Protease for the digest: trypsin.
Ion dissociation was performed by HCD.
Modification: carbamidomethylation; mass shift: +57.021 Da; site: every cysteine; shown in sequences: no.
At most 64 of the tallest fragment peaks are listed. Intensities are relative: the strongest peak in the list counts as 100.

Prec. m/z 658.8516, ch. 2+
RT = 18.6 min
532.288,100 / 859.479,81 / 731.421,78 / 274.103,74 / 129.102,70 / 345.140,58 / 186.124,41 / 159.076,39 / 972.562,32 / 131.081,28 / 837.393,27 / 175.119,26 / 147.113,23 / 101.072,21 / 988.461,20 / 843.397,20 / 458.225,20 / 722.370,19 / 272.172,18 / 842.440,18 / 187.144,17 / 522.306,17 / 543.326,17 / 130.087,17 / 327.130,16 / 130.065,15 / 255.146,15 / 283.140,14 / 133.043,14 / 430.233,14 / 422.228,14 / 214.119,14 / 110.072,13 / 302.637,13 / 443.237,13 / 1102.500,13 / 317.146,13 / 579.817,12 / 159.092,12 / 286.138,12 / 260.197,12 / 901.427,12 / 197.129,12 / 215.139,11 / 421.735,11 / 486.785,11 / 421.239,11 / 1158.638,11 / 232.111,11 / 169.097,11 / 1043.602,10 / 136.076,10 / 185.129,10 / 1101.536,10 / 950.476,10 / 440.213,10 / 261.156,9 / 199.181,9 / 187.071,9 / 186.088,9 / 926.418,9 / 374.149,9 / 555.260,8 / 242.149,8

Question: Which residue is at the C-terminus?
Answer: Arginine, R.

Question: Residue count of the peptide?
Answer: A total of 12 residues.

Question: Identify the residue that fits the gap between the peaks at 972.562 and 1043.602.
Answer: The gap comes to 71.040. The residue that fits is alanine (A), residue mass 71.037.

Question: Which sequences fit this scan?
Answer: SADALQAKPYPR [99%]

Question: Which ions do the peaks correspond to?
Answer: 175.119 y1 +R; 272.172 y2 +P; 532.288 y4 +PY; 731.421 y6 +AK; 859.479 y7 +Q; 972.562 y8 +L; 486.785 y8^2; 1043.602 y9 +A; 522.306 y9^2; 1158.638 y10 +D; 579.817 y10^2; 159.076 b2 +SA; 274.103 b3 +D; 345.140 b4 +A; 458.225 b5 +L; 255.146 y2-NH3; 421.735 y7-NH3^2; 327.130 b4-H2O; 440.213 b5-H2O; 131.081 a2; 317.146 a4; 430.233 a5; 185.129 int. AL; 187.071 int. AD; 242.149 int. LQ; 101.072 immonium Q; 136.076 immonium Y

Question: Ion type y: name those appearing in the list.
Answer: y1, y2, y4, y6, y7, y8, y9 and y10.

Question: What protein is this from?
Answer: Metacestode specific membrane protein 1 (mmp1, Q8I7B9), residues 101 to 112.

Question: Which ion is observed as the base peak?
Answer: The ion y4 accounts for m/z 532.288: the last 4 residues (PYPR), charge 1+.

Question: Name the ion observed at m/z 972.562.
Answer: m/z 972.562 is labelled y8, which refers to the last 8 residues (LQAKPYPR), charge 1+.